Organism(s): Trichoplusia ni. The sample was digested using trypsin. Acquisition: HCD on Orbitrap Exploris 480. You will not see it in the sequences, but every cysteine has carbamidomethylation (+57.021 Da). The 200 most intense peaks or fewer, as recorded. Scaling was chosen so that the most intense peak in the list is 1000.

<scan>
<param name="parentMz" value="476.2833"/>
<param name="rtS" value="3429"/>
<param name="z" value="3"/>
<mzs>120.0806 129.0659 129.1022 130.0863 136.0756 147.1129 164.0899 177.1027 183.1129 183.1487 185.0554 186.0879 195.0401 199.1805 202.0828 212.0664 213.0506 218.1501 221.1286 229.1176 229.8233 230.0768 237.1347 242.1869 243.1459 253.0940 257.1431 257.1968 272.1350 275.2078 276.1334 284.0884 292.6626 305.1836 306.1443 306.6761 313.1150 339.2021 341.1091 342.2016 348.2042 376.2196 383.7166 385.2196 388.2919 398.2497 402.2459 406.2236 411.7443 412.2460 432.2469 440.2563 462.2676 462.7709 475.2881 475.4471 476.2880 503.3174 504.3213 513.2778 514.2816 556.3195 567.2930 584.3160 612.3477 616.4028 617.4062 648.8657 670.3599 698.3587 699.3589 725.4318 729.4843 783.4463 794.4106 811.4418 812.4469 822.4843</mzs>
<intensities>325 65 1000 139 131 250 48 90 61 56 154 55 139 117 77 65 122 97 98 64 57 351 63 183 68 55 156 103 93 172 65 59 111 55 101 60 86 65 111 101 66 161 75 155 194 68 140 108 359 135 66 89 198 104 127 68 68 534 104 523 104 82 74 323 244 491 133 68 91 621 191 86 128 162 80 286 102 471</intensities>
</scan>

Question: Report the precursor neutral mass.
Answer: 1425.828 Da, found by subtracting 1.00728 from the m/z and multiplying the difference by 3.

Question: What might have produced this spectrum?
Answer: DRLQANLIDLKK
P(correct): 99%

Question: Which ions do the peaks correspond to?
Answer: 129.1022 y1-H2O, 698.3587 b6, 503.3174 y4, 513.2778 b4, 616.4028 y5, 584.3160 b5, 811.4418 b7, 147.1129 y1, 388.2919 y3, 699.3589 b6 isotope, 275.2078 y2, 783.4463 a7, 257.1431 b4 2+, 385.2196 b3, 130.0863 y1-NH3, 617.4062 y5 isotope, 729.4843 y6, 292.6626 b5 2+, 406.2236 b7 2+, 504.3213 y4 isotope, 514.2816 b4 isotope, 257.1968 y2-H2O, 812.4469 b7 isotope, 342.2016 int(LID), 272.1350 b2, 670.3599 a6, 556.3195 a5, 794.4106 b7-NH3, 567.2930 b5-NH3, 398.2497 int(RLQ)

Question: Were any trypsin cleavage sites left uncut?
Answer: Count: 2. Location: after R2 and K11.

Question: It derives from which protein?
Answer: Structural maintenance of chromosomes protein (LOC113499145, A0A7E5W3U5), residues 468 to 479.

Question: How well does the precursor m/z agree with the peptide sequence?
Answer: By calculation the m/z is 476.2841, which means an error of -1.6 ppm.

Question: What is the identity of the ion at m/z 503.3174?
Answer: The ion observed at m/z 503.3174 is y4. It represents the last 4 residues (DLKK), charge 1+.